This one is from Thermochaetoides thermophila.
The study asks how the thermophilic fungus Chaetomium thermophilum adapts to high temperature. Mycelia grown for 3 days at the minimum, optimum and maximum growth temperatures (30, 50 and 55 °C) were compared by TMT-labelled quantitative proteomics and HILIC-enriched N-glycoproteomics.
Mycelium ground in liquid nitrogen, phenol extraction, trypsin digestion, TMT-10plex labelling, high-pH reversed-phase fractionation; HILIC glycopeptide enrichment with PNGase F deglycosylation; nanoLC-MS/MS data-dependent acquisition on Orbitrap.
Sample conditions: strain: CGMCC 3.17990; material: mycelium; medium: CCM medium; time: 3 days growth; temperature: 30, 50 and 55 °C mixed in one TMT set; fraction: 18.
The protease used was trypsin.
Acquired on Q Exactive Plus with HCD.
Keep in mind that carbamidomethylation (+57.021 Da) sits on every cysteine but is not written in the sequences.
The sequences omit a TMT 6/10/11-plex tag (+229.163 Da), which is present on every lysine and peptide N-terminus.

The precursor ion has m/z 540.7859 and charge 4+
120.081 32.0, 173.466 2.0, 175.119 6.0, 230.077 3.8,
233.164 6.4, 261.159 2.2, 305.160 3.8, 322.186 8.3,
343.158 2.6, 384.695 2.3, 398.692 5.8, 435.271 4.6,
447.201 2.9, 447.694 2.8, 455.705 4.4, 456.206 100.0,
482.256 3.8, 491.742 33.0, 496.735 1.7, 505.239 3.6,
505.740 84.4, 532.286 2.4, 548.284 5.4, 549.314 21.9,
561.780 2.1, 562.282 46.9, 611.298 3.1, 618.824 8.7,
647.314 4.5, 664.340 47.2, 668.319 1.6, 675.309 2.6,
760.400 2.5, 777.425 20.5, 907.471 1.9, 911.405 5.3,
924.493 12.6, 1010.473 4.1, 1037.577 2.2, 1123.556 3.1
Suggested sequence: DHEGQDVLLFIDNIFR
Confidence: 0.99
Modifications: only the fixed ones | Elemental formula: C95[13C]4H151N24[15N]O29 | Share of listed intensity explained: 89% | Backbone bonds with an ion: 14 of 15 | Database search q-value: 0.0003 | Protein's organism: Chaetomium thermophilum | Measured neutral mass: 2159.114 Da | Residues the ladder does not order: D1-H2
Peak labels: [(456.206, "b6(2+)"), (505.740, "b7(2+)"), (664.340, "y5"), (562.282, "b8(2+)"), (120.081, "immonium F"), (549.314, "y4"), (777.425, "y6"), (924.493, "y7"), (618.824, "b9(2+)"), (322.186, "y2"), (233.164, "internal LF-CO"), (175.119, "y1"), (398.692, "b5(2+)"), (911.405, "b6"), (435.271, "y3"), (647.314, "y5-NH3"), (1010.473, "b7"), (230.077, "internal DN"), (482.256, "b2"), (305.160, "y2-NH3"), (1123.556, "b8"), (611.298, "b3"), (447.201, "b6-H2O(2+)"), (447.694, "b6-NH3(2+)"), (343.158, "internal QDV"), (760.400, "y6-NH3"), (532.286, "y4-NH3"), (1037.577, "y8"), (261.159, "internal LF"), (907.471, "y7-NH3"), (496.735, "b7-H2O(2+)"), (668.319, "b4")]